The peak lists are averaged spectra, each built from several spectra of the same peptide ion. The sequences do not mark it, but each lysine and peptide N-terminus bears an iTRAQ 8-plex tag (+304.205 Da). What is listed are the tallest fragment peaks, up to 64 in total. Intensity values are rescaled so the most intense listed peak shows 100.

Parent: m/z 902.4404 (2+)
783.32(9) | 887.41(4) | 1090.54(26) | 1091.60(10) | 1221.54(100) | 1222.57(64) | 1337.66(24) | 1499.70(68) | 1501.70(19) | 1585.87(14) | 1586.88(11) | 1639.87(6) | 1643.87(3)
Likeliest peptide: YDMSVEEASELAR (prob. 0.60)
Fragment matches: 1221.54 [y11], 1222.57 [y11 13C], 1090.54 [y10], 1091.60 [y10 13C], 783.32 [b4-H2O], 887.41 [y8-NH3]

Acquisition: organism=Arabidopsis thaliana. The technique used to fragment the peptides was CID. Expect fragment mass errors of up to 0.5 m/z.